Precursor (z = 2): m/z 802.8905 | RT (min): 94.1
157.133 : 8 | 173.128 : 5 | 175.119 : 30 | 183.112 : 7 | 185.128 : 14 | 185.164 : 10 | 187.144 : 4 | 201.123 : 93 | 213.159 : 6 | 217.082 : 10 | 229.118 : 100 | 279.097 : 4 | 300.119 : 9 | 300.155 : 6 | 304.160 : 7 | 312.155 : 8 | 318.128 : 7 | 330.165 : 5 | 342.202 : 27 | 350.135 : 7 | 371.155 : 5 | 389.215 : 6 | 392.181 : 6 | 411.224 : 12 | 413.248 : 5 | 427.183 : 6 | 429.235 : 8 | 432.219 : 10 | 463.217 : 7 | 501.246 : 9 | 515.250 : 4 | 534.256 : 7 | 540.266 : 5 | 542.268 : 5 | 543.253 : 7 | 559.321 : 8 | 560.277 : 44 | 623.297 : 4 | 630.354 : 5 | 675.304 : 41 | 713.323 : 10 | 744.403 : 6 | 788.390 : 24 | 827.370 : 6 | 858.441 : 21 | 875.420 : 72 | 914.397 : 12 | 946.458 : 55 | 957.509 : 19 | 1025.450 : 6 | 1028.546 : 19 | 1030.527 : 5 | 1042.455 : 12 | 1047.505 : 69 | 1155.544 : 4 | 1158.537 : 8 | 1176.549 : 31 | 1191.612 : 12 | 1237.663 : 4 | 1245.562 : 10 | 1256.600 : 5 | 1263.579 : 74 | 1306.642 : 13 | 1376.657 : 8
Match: DLLSETASLDQQER
Chance of being right: 0.50
Alternatives: DLLSETASIDQQER, probability 0.50
I/L variants: identical fragment masses.
Annotation for the first candidate: y1+ +R at 175.12, y2+ +E at 304.16, y3+ +Q at 432.22, y4+ +Q at 560.28, y5+ +D at 675.30, y6+ +L at 788.39, y7+ +S at 875.42, y8+ +A at 946.46, y9+ +T at 1047.51, y10+ +E at 1176.55, y11+ +S at 1263.58, y12+ +L at 1376.66, b2+ +DL at 229.12, b3+ +L at 342.20, b4+ +S at 429.24, y4-H2O+ at 542.27, y4-NH3+ at 543.25, y9-H2O++ at 515.25, y10-H2O+ at 1158.54, y11-H2O+ at 1245.56, b4-H2O+ at 411.22, b5-H2O+ at 540.27, b11-H2O+ at 1155.54, a2+ at 201.12, int SE at 217.08, int SET-H2O at 300.12, int LSE-H2O at 312.16, int SET at 318.13, int LSE at 330.17

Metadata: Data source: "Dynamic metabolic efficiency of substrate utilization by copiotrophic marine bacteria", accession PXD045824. Species listed for the study: Alteromonas macleodii and Ruegeria pomeroyi DSS-3. The sample: strain: DSS-3; material: cells; medium: acetate. Proteins were subjected to digestion with trypsin. Mass spectrometer: Orbitrap Fusion.